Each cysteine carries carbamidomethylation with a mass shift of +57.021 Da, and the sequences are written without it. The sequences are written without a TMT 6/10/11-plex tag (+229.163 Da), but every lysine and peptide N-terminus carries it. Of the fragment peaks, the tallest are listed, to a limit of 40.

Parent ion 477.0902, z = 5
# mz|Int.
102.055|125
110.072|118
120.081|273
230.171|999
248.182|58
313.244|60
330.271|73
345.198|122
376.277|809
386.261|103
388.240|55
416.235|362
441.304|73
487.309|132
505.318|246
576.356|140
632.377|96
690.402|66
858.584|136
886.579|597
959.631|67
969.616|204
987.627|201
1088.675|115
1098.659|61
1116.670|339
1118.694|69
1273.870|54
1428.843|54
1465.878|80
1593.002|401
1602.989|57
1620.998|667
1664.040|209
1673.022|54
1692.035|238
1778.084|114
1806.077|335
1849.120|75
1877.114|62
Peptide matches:
* DALKTEFKANAEK - very strong
Formula: C96[13C]16H185N21[15N]4O30; Calculated monoisotopic mass: 2380.4137 Da; Error: +0.4 ppm; Intensity explained: 91%; Bonds covered: 11 of 12; Source protein: ATP synthase F(1) complex subunit epsilon, mitochondrial (ATP5F1E, P56381); Protein positions: 25-37; Species: Homo sapiens; Precursor neutral mass: 2380.415 Da
Peak assignments: 376.277 = y1 | 505.318 = y2 | 576.356 = y3 | 690.402 = y4 | 1118.694 = y6 | 345.198 = b1 | 416.235 = b2 | 886.579 = b4 | 987.627 = b5 | 1116.670 = b6 | 632.377 = b7^2+ | 1620.998 = b8 | 1692.035 = b9 | 1806.077 = b10 | 1877.114 = b11 | 487.309 = y2-H2O | 969.616 = b5-H2O | 1098.659 = b6-H2O | 1602.989 = b8-H2O | 388.240 = a2 | 858.584 = a4 | 959.631 = a5 | 1088.675 = a6 | 1593.002 = a8 | 1664.040 = a9 | 1778.084 = a10 | 1849.120 = a11 | 102.055 = imm(E) | 120.081 = imm(F) | 230.171 = cleaved tag

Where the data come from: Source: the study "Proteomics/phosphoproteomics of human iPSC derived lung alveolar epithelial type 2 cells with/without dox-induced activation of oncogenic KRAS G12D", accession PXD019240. The sample was obtained from Homo sapiens. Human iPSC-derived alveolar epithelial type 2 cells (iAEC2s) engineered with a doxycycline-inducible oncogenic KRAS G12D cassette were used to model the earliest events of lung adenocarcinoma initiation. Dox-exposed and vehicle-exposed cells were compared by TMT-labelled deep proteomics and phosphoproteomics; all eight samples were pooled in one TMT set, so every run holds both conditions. Sample details: strain: iPSC line with NKX2-1 GFP and SFTPC tdTomato reporters; material: iPSC-derived alveolar epithelial type 2 cells; genotype: doxycycline-inducible KRAS G12D in AAVS1; extract: whole proteome; tmt mix: doxycycline vs vehicle. Digestion of the proteins employed trypsin. Spectrometer: Q Exactive HF-X. Fragments with a clear isotope pattern were recalculated as singly charged ions.